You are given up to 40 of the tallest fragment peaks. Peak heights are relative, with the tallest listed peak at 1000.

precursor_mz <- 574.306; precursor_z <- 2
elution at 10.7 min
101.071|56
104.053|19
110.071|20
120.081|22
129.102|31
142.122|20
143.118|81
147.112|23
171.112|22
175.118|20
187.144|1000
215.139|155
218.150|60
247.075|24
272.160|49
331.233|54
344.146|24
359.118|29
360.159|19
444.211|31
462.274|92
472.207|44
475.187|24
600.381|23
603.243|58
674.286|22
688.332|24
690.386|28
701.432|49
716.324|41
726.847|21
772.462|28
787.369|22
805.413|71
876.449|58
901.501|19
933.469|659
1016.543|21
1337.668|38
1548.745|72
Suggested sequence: TLGADDIMLAK 0.99
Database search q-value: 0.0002
Stretches of unproven order: T1-L2, D6-I7
What each peak is:
104.053: immonium M
129.102: y1-H2O
143.118: internal-LG-CO
147.112: y1
171.112: internal-LG
187.144: a2
215.139: b2
218.150: y2
272.160: b3
331.233: y3
344.146: internal-DDI
359.118: internal-GADD
360.159: internal-DIM
462.274: y4
475.187: internal-DDIM
690.386: y6
805.413: y7
876.449: y8
933.469: y9

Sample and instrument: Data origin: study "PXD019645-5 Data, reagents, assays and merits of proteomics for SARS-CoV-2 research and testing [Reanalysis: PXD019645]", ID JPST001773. The digest was prepared with trypsin. The spectra were recorded on Orbitrap Fusion Lumos.